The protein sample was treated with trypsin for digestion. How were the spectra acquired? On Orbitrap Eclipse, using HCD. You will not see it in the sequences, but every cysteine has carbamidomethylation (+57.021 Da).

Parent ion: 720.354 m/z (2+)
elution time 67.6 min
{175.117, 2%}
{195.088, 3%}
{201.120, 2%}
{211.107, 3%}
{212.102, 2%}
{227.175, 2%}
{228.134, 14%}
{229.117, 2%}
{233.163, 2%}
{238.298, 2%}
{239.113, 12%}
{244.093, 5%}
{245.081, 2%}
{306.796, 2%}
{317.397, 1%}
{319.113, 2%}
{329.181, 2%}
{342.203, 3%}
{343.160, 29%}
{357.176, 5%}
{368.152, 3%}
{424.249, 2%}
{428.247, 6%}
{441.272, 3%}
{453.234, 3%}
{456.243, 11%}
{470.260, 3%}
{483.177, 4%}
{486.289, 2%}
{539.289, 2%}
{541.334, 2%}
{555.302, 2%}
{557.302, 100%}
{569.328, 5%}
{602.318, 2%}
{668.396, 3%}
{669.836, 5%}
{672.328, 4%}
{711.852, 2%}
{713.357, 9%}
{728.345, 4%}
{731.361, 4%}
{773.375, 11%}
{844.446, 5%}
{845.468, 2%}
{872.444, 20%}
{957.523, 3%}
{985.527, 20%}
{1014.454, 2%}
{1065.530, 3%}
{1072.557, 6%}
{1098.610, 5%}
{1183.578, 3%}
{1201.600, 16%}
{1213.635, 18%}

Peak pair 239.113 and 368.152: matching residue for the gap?
The gap amounts to 129.039; the matching residue is glutamate (E) at residue mass 129.043.

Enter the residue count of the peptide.
A total of 12 residues.

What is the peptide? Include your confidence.
THEDILENLEAR
Est. probability: 99%

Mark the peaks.
y1 (175.117), b2 (239.113), y6-H2O++ (357.176), b3 (368.152), y8-H2O++ (470.260), b4 (483.177), y5 (602.318), y11++ (669.836), parent-NH3++ (711.852), y6-H2O (713.357), y6 (731.361), y7 (844.446), y8 (957.523), b9 (1065.530), y9 (1072.557), y10-H2O (1183.578), y10 (1201.600)
Further peaks fit a co-eluting peptide: VQDILVTDPPTSR (2+, m/z 720.89): b2 (228.134), b3 (343.160), b4 (456.243), y5 (557.302), b5 (569.328), b6 (668.396), y6 (672.328), y7 (773.375), y8 (872.444), y9 (985.527), y10 (1098.610), y11 (1213.635)